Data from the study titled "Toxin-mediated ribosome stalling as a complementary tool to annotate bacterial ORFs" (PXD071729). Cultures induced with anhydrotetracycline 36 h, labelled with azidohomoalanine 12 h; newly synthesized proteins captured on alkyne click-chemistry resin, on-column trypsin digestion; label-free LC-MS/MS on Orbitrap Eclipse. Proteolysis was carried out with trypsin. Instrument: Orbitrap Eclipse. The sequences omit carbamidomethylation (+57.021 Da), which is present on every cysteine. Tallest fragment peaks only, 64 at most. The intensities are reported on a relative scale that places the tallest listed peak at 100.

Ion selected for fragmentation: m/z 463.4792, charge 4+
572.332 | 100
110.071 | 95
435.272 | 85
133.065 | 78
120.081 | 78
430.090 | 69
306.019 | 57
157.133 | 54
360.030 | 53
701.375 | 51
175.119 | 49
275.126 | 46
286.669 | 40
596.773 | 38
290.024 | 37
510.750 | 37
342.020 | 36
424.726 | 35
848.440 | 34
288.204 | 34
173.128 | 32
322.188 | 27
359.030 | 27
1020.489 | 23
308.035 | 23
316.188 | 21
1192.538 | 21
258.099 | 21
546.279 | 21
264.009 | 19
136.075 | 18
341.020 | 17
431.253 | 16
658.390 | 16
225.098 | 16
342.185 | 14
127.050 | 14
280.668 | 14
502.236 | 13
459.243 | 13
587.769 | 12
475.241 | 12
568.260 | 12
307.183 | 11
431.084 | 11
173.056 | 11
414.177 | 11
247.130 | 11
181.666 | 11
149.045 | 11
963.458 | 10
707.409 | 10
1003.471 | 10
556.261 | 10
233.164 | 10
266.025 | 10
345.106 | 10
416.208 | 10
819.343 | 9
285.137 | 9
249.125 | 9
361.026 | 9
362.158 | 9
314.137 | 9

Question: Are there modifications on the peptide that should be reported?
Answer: Nope.

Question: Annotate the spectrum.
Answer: y1+ = 175.119 | y2+ = 288.204 | y3+ = 435.272 | y4+ = 572.332 | y4++ = 286.669 | y5+ = 701.375 | y6+ = 848.440 | y6++ = 424.726 | y7+ = 963.458 | y8+ = 1020.489 | y8++ = 510.750 | y9++ = 568.260 | y10+ = 1192.538 | y10++ = 596.773 | y14+++ = 556.261 | b3+ = 322.188 | b4+ = 459.243 | b5+ = 546.279 | b8++ = 416.208 | b10+ = 1003.471 | b10++ = 502.236 | y5-H2O++ = 342.185 | y10-H2O++ = 587.769 | a2+ = 157.133 | a4+ = 431.253 | internal GD = 173.056 | internal HS = 225.098 | internal HH-CO = 247.130 | internal HH = 275.126 | internal HF = 285.137 | internal GDGD = 345.106 | internal HHS = 362.158 | internal FEH = 414.177 | internal LHHS = 475.241 | Imm-H = 110.071 | Imm-F = 120.081

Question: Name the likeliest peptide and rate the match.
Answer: ALHHSLGDGDFEHFLR
P(correct): 0.99

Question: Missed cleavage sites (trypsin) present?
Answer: Count: 0.